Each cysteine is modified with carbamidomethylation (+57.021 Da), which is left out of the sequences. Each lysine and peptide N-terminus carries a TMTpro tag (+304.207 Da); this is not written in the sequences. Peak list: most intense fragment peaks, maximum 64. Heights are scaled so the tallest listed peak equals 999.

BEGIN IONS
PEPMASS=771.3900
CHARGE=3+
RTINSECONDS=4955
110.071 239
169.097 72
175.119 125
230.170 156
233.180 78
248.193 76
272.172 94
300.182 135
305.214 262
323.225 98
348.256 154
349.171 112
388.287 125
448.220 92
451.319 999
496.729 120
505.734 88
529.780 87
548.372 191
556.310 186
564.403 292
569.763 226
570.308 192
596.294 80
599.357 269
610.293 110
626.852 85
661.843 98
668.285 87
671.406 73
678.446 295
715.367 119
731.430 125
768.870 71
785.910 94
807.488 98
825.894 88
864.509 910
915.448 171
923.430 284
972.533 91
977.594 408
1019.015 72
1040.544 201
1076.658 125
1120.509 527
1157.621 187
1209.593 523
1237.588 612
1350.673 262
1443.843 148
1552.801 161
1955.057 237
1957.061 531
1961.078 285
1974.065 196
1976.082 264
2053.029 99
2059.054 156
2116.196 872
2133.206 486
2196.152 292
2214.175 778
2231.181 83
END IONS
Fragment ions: whole tag at 305.214, b(3)-H3PO4++ at 349.171, y(1) at 451.319, b(6)-H3PO4++ at 505.734, y(2) at 564.403, b(7)-H3PO4++ at 569.763, b(8)++ at 668.285, y(3) at 678.446, b(11)-H3PO4++ at 768.870, y(4) at 807.488, b(12)-H3PO4++ at 825.894, y(5) at 864.509, b(5)-H3PO4 at 923.430, y(6) at 977.594, y(7) at 1076.658, b(8)-H3PO4 at 1237.588, b(9)-H3PO4 at 1350.673
Potential peptides: {"S(ph)RS(ph)PESQVIGENIK": "very high, 98%"}
Formula: C80[13C]14H162N22[15N]4O36P2
Calculated monoisotopic mass: 2311.1471 Da
Matched intensity: 35%
Protein's organism: Rattus norvegicus
Order not shown by the fragments: S1-Q7

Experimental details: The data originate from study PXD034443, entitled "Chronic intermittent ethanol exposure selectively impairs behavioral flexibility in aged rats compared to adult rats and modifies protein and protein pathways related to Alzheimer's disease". The origin of the sample is Rattus norvegicus. Recorded for this sample: material: hippocampus; time: aged (70 weeks old at start); extract: phosphopeptide enrichment; tmt mix: ethanol gavage and water gavage rats; fraction: 4. Digestion of the proteins employed trypsin. Instrument: Q Exactive HF.